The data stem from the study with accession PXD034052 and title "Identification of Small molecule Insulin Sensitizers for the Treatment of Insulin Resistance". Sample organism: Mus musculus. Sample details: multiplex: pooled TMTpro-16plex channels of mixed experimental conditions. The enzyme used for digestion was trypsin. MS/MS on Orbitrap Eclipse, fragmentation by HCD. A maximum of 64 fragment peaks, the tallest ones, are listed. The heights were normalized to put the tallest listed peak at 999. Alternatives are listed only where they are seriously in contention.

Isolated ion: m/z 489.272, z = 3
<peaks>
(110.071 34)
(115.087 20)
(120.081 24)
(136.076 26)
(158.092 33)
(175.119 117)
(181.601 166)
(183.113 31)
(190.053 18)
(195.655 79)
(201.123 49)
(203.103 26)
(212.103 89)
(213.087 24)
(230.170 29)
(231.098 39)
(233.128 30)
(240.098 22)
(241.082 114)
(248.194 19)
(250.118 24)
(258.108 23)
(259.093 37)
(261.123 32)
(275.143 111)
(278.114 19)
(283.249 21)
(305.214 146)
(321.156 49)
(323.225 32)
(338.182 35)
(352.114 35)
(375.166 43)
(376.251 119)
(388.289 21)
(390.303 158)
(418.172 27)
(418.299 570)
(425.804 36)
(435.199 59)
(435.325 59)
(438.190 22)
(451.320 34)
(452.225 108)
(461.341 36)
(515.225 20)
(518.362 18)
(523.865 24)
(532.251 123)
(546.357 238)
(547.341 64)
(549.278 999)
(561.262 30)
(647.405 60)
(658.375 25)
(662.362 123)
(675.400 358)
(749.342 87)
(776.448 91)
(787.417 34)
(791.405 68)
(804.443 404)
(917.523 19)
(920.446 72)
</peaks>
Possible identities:
* [TMTpro]-IQEEIPNYR (99%)
Chemical formula: C59[13C]7H105N15[15N]2O20 | Theoretical neutral mass: 1464.7897 Da | Intensity explained: 78% | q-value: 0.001
What each peak is: y1 175.119 | y2 338.182 | y3 452.225 | y4 549.278 | y4++ 275.143 | y5 662.362 | y6 791.405 | y7 920.446 | b1 418.299 | b2 546.357 | b3 675.400 | b4 804.443 | b5 917.523 | y1-NH3 158.092 | y2-NH3 321.156 | y3-NH3 435.199 | y4-NH3 532.251 | b3-NH3 658.375 | b4-NH3 787.417 | a1 390.303 | a2 518.362 | a3 647.405 | a4 776.448 | internal PN 212.103 | internal EE-CO 231.098 | internal QE-H2O 240.098 | internal EE-H2O 241.082 | internal NY-CO 250.118 | internal QE 258.108 | internal EE 259.093 | internal NY 278.114 | internal PNY 375.166 | imm. Y 136.076 | whole tag 305.214